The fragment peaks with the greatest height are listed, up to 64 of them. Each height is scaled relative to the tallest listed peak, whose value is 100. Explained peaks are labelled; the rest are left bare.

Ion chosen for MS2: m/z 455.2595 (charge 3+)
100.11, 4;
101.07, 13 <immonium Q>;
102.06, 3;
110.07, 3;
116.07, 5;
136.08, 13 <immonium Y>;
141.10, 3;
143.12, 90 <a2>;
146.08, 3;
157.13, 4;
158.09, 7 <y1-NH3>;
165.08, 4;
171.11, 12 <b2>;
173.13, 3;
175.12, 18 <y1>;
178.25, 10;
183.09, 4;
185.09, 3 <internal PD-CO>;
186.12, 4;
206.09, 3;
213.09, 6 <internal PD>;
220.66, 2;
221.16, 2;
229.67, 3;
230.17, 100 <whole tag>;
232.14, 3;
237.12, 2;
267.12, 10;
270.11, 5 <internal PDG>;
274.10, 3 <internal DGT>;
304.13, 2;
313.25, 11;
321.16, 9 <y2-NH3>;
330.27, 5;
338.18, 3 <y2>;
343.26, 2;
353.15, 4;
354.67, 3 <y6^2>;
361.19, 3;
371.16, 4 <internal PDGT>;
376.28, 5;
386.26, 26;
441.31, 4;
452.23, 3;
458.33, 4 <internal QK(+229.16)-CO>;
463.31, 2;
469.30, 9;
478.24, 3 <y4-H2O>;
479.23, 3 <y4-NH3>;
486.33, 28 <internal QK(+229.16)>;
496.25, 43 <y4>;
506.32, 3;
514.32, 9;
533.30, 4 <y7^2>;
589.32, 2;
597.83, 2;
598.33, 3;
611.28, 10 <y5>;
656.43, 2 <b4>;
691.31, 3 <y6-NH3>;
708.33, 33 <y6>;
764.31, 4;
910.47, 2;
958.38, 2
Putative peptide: GIQK(+229.16)PDGTYR (99%)
Modified residues: a TMT 6/10/11-plex tag on K4; Molecular formula: C57[13C]4H99N16[15N]O18; Calculated monoisotopic mass: 1362.7459 Da; Share of listed intensity explained: 71%; Cleavages seen: 7 of 9; Protein's organism: Desulfitobacterium hafniense

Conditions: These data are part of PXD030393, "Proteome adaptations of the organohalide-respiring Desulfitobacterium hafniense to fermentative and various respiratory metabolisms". The sample was taken from Desulfitobacterium hafniense DCB-2. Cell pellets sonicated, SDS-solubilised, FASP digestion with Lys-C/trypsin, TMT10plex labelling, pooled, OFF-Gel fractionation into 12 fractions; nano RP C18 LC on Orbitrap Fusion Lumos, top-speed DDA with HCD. Recorded for this sample: strain: DCB-2; material: cells; extract: OFF-Gel peptide fraction; fraction: 11. Protein cleavage by trypsin. The measurements used Orbitrap Fusion Lumos as the mass spectrometer and HCD for fragmentation.